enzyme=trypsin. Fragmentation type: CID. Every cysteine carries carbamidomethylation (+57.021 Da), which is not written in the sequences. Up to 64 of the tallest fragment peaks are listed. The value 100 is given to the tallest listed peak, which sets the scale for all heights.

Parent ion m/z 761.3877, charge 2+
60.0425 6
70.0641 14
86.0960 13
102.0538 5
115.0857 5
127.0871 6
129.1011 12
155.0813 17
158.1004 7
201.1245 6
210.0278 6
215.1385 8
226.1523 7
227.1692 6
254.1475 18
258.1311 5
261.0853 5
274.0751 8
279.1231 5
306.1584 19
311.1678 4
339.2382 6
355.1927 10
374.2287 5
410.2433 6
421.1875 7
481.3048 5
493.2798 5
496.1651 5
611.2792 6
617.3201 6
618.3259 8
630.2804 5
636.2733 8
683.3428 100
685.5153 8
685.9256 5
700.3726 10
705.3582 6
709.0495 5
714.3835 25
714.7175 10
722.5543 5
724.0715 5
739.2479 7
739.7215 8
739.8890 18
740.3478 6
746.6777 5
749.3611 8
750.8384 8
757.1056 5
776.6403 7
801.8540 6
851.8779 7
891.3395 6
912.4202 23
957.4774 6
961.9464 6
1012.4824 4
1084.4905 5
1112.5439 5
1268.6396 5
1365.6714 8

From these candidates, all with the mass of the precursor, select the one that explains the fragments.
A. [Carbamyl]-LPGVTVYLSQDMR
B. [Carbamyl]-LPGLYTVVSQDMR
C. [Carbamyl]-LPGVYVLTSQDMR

Answer: A

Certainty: fairly confident
Peak labels:
mz,ion
683.3428,y12++
912.4202,y7
306.1584,y2
254.1475,b2
155.0813,internal-PG
70.0641,immonium P
86.0960,immonium L/I
129.1011,a1
636.2733,y5
1365.6714,y12
749.3611,y6
226.1523,a2
421.1875,y3
127.0871,internal-PG-CO
410.2433,b4
201.1245,internal-VT
1112.5439,y9
1268.6396,y11
493.2798,b5-H2O
311.1678,b3